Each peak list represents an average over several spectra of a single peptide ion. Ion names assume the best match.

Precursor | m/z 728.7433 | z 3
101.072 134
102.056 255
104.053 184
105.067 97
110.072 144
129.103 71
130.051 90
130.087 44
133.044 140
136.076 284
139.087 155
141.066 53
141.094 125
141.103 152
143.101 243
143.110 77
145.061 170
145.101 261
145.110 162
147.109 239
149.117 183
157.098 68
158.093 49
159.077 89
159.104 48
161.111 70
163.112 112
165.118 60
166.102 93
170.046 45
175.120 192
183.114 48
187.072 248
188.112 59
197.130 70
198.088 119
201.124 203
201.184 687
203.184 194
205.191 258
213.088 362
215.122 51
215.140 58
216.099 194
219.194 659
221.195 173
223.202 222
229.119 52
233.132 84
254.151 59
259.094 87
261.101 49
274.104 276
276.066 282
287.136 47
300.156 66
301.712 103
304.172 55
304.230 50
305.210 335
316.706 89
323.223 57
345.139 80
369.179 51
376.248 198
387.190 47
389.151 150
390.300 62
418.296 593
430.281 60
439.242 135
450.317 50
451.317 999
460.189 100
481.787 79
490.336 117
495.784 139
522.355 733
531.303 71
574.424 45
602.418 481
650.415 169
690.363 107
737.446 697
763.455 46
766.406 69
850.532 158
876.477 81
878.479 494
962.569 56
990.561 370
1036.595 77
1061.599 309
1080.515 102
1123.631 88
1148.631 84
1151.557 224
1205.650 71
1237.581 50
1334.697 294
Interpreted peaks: 451.32 is y1; 522.36 is y2; 650.42 is y3; 737.45 is y4; 850.53 is y5; 1036.60 is y7; 1123.63 is y8; 418.30 is b1; 602.42 is b3; 990.56 is b6; 1061.60 is b7; 1148.63 is b8; 1205.65 is b9; 1334.70 is b10; 390.30 is a1; 574.42 is a3; 962.57 is a6; 198.09 is internal ASG-H2O; 216.10 is internal ASG; 274.10 is internal SGE; 287.14 is internal SQA; 300.16 is internal DIA; 345.14 is internal ASGE; 387.19 is internal DIAS; 389.15 is internal LC(+57.02)D; 460.19 is internal ALC(+57.02)D; 101.07 is imm(Q); 102.06 is imm(E); 133.04 is imm(C(cam)); 305.21 is tag ion
Top hit: (+304.21)-LALC(+57.02)DIASGEISQAK(+304.21), very high
Mods: an iTRAQ 8-plex tag on the N-terminus, carbamidomethylation on C4 and an iTRAQ 8-plex tag on K15; Share of listed intensity explained: 42%; Residues whose order the peaks leave open: A2-L3, C4-I6

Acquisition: The analysed material came from Escherichia coli. Acquired with HCD fragmentation.